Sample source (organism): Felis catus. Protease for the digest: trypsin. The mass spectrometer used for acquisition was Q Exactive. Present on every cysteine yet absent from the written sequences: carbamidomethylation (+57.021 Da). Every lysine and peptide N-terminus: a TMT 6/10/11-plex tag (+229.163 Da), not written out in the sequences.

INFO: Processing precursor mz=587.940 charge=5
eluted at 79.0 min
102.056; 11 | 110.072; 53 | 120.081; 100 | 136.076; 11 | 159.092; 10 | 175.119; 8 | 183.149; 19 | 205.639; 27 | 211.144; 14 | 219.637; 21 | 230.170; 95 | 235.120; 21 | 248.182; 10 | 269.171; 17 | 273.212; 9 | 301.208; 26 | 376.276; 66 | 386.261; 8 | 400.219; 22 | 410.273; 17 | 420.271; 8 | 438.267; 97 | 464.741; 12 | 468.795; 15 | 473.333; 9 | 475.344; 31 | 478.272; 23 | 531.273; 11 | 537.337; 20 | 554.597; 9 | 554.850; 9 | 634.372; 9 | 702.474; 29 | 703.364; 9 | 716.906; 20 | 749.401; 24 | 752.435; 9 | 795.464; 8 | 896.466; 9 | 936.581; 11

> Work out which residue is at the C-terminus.
K, lysine.

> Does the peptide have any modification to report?
None.

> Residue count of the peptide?
Number of residues: 19.

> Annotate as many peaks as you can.
y1 = 376.276, y2 = 475.344, y4 = 702.474, y5^2+ = 420.271, y6 = 936.581, y6^2+ = 468.795, y11^2+ = 752.435, b1 = 301.208, b2 = 438.267, b2^2+ = 219.637, b3 = 537.337, b3^2+ = 269.171, b5^2+ = 400.219, b6^2+ = 464.741, b8^2+ = 716.906, b8^3+ = 478.272, a1 = 273.212, a2 = 410.273, int PL-CO = 183.149, int PL = 211.144, int PH = 235.120, int DEFK = 749.401, immonium E = 102.056, immonium H = 110.072, immonium F = 120.081, whole tag = 230.170

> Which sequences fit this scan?
AHVFDEFKPLVEEPHNLVK (99%)